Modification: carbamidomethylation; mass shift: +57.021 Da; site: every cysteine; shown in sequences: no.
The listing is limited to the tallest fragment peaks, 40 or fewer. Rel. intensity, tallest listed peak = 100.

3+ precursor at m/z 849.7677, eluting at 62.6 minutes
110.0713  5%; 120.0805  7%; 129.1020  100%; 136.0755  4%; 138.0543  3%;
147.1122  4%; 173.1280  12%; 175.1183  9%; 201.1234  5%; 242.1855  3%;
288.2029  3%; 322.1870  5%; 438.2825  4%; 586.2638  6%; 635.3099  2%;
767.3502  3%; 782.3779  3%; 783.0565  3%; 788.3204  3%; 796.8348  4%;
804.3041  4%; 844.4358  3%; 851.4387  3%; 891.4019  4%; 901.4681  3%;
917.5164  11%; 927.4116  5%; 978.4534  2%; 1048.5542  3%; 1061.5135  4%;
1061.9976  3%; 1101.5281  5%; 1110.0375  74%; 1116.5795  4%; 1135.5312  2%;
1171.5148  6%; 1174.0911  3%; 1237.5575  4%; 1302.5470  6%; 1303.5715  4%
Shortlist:
1. SLKPLARPPGLDMPFCNTTEFR [strong, 90%]
Calculated monoisotopic mass: 2546.2774 Da
Cleavages seen: 8 of 21
Protein: Stabilizer of axonemal microtubules 1 (SAXO1, Q8IYX7)
Protein positions: 254-275
Order not shown by the fragments: S1-L2, L5-R7, P8-D12, P14-E20
Marked peaks: y19²⁺ = 1110.0375; a2 = 173.1280; y1 = 175.1183; immonium F = 120.0805; y9 = 1171.5148; y10 = 1302.5470; y9²⁺ = 586.2638; b2 = 201.1234; y2 = 322.1870; y19-NH3²⁺ = 1101.5281; y15²⁺ = 891.4019; internal-PLAR = 438.2825; y18²⁺ = 1061.5135; y20²⁺ = 1174.0911; y20³⁺ = 783.0565; internal-LK = 242.1855; y5-H2O = 635.3099

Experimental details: Source species: Homo sapiens. Recorded for this sample: material: ejaculated spermatozoa. The peptides come from proteins digested with trypsin. The fragments were produced by HCD.